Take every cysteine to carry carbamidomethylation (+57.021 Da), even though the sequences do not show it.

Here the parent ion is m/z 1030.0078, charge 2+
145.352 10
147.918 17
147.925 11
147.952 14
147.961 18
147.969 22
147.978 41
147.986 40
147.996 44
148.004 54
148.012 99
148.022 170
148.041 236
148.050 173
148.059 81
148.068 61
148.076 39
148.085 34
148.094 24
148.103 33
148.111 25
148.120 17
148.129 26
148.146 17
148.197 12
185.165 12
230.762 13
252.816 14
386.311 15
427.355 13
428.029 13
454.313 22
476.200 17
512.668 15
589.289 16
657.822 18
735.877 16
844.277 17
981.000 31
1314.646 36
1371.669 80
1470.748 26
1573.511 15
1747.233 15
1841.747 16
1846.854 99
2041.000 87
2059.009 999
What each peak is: a_2 = 185.165 | y_4 = 454.313 | b_6 = 589.289 | y_11^2 = 657.822 | y_13^2 = 735.877 | y_11 = 1314.646 | y_12 = 1371.669 | y_13 = 1470.748 | y_17 = 1846.854 | precursor = 2059.009
Best match: IVSSSDVGHDEYSTQSLVK[Label:13C(6)15N(2)] - 80%
Precursor neutral mass: 2058.001 Da

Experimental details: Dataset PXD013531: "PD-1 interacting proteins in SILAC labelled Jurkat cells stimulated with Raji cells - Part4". Source organism: Homo sapiens. The study identifies proteins that interact with PD-1 in Jurkat T cells expressing Twin-Strep-tagged PD-1 after contact with SILAC heavy-labelled Raji B cells, expressing or lacking PD-L1, that present the superantigen SEE. Cells were analysed before stimulation and after 2 min of stimulation, in three independent replicates. Sample details: strain: Jurkat T cells with heavy-labelled Raji B cells; material: PD-1-OST affinity-purified complexes from cell lysate; extract: Strep-Tactin affinity purification. The enzyme used for digestion was trypsin. MS used: Orbitrap Fusion Lumos. These are deconvoluted peaks, so an ion of higher charge, the precursor included, can appear at its 1+ m/z.